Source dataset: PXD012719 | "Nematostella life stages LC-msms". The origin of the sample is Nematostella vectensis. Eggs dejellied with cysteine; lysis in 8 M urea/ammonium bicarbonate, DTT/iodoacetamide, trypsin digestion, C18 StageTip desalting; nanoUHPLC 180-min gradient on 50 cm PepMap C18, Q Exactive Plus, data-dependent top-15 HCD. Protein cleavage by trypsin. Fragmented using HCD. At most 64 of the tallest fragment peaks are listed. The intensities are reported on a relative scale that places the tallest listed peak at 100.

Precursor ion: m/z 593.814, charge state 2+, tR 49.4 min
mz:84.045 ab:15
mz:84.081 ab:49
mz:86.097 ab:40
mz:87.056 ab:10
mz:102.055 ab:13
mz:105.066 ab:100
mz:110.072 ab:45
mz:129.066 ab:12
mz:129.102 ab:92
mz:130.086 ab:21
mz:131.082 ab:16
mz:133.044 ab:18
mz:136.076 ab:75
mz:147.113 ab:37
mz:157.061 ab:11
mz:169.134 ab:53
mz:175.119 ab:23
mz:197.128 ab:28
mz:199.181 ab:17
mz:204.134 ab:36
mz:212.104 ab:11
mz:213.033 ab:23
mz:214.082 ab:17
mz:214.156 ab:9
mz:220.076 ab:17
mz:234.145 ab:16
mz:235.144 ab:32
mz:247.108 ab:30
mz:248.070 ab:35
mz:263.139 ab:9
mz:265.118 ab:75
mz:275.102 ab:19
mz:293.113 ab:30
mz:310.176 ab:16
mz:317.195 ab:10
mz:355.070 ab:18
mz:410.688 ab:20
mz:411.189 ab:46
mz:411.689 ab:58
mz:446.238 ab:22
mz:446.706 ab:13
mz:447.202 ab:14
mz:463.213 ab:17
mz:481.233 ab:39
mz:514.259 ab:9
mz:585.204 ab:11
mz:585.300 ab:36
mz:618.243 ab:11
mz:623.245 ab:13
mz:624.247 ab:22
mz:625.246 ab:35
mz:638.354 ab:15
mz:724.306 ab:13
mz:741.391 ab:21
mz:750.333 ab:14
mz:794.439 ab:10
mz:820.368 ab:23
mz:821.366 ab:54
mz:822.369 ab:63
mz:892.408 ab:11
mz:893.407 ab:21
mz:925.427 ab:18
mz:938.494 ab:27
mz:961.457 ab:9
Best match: NREILDEAAR (0.90)
PTMs: none; Molecular formula: C48H83N17O18; Explained intensity: 11%; Bonds covered: 3 of 9
Annotated peaks: 84.045 imm E-H2O | 86.097 imm L/I | 87.056 a1 | 102.055 imm E | 175.119 y1 | 317.195 y3 | 446.238 y4 | 585.300 p-NH3 2+ | 741.391 b6